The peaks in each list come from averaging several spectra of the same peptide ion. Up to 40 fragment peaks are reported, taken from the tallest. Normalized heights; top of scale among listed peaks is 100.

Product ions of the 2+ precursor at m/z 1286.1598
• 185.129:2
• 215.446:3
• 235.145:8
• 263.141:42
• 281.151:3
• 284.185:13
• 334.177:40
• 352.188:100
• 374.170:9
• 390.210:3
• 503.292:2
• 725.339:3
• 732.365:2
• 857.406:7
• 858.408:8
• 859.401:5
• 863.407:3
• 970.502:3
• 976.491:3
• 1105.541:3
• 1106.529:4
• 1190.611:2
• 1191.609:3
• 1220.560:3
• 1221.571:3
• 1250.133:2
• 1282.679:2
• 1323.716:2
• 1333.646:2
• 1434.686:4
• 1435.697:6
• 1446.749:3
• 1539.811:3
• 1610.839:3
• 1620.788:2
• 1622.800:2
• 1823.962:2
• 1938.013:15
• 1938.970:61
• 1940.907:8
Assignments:
1282.68 → y11
1539.81 → y14
1610.84 → y15
1823.96 → y18
Proposed sequence: AGEYVDLGGVAGTVLSVQIFSTTMR
Est. probability: 60%

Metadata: Organism of origin: Escherichia coli. Fragmented using HCD.